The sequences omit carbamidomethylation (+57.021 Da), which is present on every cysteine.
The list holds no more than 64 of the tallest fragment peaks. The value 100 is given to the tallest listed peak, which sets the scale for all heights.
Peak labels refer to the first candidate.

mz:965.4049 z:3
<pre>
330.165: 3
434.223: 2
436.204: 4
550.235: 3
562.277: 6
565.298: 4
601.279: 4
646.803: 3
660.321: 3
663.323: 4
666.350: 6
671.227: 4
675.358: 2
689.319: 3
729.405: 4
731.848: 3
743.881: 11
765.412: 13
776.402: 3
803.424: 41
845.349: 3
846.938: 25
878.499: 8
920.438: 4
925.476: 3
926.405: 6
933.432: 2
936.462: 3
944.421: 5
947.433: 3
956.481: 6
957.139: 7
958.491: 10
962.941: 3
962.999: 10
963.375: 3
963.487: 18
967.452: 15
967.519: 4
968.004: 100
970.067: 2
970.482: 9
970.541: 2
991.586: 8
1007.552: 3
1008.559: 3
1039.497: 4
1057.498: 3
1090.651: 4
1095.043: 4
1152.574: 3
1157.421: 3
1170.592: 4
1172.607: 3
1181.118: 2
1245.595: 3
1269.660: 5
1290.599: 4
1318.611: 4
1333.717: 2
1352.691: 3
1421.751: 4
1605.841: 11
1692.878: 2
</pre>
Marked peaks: 434.223 (y_3), 562.277 (y_4), 675.358 (y_5), 1290.599 (y_10), 731.848 (y_12++), 933.432 (y_15++), 671.227 (b_6), 1157.421 (b_10)
Candidate sequences:
- (pyro)-QNDSNEDDQQQFTAEELDEIQQMR (very likely)
PTMs: cyclisation to pyroglutamate on the N-terminus
Calculated mass: 2893.1944 Da
Error: -0.5 ppm
Cleavages seen: 8 of 23
Measured neutral mass: 2893.193 Da
Residues the ladder does not order: Q1-E6, D7-Q9, Q11-F12, T13-A14, E15-E19, Q22-R24

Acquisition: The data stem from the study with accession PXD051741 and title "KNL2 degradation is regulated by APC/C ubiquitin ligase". Species of origin: Arabidopsis thaliana. Sample conditions: extract: IgG bead affinity purification, in-gel tryptic digest. Digested with trypsin. The data come from maXis.